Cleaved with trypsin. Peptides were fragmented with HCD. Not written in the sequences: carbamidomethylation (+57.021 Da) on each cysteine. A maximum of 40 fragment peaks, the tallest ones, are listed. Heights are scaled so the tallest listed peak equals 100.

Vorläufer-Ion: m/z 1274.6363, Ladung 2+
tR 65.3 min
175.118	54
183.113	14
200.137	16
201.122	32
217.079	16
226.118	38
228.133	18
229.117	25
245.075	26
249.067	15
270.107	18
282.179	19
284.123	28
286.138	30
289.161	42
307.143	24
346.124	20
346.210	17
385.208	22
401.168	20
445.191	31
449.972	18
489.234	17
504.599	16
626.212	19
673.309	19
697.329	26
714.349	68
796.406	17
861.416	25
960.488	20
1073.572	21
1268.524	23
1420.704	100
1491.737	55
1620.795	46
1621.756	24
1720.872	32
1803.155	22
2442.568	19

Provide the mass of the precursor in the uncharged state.
Multiplying (m/z − 1.00728) by 2 gives a neutral mass of 2547.258 Da.

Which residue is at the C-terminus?
Arginine, symbol R.

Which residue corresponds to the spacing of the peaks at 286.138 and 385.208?
With a residue mass of 99.068, valine (V) matches the gap of 99.070.

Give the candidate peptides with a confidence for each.
GVEVTDEVVEAPYSIVFPQAENR, firm

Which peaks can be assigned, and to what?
{"175.118": "y1", "183.113": "internal VT-H2O", "201.122": "internal VT", "217.079": "internal TD", "226.118": "internal PQ", "229.117": "internal VE", "245.075": "internal DE", "286.138": "b3", "289.161": "y2", "346.124": "internal TDE", "385.208": "b4", "445.191": "internal EVTD", "489.234": "y4", "697.329": "y6-NH3", "714.349": "y6", "861.416": "y7", "960.488": "y8", "1073.572": "y9", "1420.704": "y12", "1491.737": "y13", "1620.795": "y14"}

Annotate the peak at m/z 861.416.
That peak, m/z 861.416, is y7: the last 7 residues (FPQAENR), charge 1+.